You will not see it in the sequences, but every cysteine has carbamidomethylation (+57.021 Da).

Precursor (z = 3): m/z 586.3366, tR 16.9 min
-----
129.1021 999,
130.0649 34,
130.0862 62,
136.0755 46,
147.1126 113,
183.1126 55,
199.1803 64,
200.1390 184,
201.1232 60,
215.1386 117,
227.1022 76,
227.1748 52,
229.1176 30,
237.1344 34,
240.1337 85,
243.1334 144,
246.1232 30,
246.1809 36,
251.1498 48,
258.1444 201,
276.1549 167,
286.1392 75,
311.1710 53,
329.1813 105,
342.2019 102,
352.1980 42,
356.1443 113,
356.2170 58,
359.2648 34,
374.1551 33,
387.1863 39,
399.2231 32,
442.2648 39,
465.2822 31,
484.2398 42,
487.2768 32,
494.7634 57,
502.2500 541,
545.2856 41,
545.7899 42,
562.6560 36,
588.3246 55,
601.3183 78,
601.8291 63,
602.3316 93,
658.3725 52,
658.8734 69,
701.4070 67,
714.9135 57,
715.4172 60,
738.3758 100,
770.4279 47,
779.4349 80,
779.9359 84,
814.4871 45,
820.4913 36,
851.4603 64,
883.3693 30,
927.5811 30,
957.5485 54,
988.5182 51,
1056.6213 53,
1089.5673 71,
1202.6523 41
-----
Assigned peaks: y1-H2O (129.1021) | y1-NH3 (130.0862) | y1 (147.1126) | b2-NH3 (183.1126) | LI-CO internal (199.1803) | b2 (200.1390) | LT internal (215.1386) | PE internal (227.1022) | LI internal (227.1748) | HV internal (237.1344) | EL internal (243.1334) | HL internal (251.1498) | y2-H2O (258.1444) | y2 (276.1549) | b3-H2O (311.1710) | b3 (329.1813) | LTH internal (352.1980) | PEE internal (356.1443) | ELI internal (356.2170) | y3-H2O (387.1863) | b4 (442.2648) | ILTH internal (465.2822) | y4-H2O (484.2398) | HLHV internal (487.2768) | y8(2+) (494.7634) | y4 (502.2500) | y9(2+) (545.2856) | y9(2+) M+1 (545.7899) | y14(3+) (562.6560) | y5 (601.3183) | y10(2+) (601.8291) | y10(2+) M+1 (602.3316) | y11(2+) (658.3725) | y11(2+) M+1 (658.8734) | y12(2+) (714.9135) | y12(2+) M+1 (715.4172) | y6 (738.3758) | y13-H2O(2+) (770.4279) | y13(2+) (779.4349) | y13(2+) M+1 (779.9359) | y7 (851.4603) | y8 (988.5182) | y9 (1089.5673) | y10 (1202.6523)
Ranked matches: {"AKELILTHLHVPEEK": "almost certain"}
Modifications: none
Molecular formula: C80H133N21O23
Precursor mass error: -0.2 ppm
Bond coverage: 13 of 14
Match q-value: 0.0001
Protein match: Nitric oxide reductase (Type A flavoprotein FprA) (FMNprotein fprA) (Flavoprotein A) (COPRO5265_0164, B5Y6Y8)
Location: 104-118
Organism: Coprothermobacter proteolyticus
Measured neutral mass: 1755.988 Da
Residues the ladder does not order: P12-E13

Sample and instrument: The peptides result from digestion with trypsin. Mass spectrometer: Q Exactive. Fragmentation method: HCD.